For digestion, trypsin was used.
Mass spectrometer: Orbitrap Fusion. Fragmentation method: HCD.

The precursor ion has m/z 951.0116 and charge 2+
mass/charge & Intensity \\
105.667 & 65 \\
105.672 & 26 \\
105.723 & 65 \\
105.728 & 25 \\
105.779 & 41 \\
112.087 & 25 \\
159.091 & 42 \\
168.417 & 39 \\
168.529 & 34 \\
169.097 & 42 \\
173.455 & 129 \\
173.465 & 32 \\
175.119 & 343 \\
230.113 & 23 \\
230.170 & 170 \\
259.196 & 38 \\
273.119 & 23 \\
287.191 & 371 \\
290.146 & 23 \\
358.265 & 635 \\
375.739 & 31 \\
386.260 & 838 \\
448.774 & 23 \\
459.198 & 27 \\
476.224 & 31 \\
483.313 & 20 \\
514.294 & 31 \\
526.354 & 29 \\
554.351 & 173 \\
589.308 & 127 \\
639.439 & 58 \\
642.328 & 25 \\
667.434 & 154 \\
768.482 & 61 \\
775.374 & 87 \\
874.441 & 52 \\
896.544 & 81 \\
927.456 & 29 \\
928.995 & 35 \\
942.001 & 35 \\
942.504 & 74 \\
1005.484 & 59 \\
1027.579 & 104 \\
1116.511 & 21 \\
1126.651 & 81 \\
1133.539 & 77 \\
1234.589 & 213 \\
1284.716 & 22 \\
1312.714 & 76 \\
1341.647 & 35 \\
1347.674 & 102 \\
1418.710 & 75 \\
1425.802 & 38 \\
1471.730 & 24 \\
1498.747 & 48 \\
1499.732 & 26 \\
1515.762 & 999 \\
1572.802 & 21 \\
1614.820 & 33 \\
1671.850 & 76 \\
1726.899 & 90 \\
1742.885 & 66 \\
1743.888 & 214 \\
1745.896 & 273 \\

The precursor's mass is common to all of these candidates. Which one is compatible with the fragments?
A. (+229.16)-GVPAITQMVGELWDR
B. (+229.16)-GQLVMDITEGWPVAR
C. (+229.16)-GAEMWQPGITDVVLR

Choose A, (+229.16)-GVPAITQMVGELWDR. b and y ions with a match: 25 for A, 4 for B and 4 for C.

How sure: very strong
Annotation: imm(R-NH3) (112.087) | imm(W) (159.091) | internal-PA (169.097) | y1+ (175.119) | internal-TQ (230.113) | intact tag (230.170) | a1+ (259.196) | y2-NH3+ (273.119) | b1+ (287.191) | y2+ (290.146) | a2+ (358.265) | b2+ (386.260) | y3-NH3+ (459.198) | y3+ (476.224) | b3+ (483.313) | a4+ (526.354) | b4+ (554.351) | y4+ (589.308) | a5+ (639.439) | internal-PAITQM (642.328) | b5+ (667.434) | b6+ (768.482) | y6+ (775.374) | y7+ (874.441) | b7+ (896.544) | p-H2O++ (942.001) | p-NH3++ (942.504) | y8+ (1005.484) | b8+ (1027.579) | y9-NH3+ (1116.511) | b9+ (1126.651) | y9+ (1133.539) | y10+ (1234.589) | a11+ (1284.716) | b11+ (1312.714) | y11+ (1347.674) | y12+ (1418.710) | b12+ (1425.802) | y13-NH3+ (1498.747) | y13+ (1515.762) | y14+ (1614.820) | b14+ (1726.899)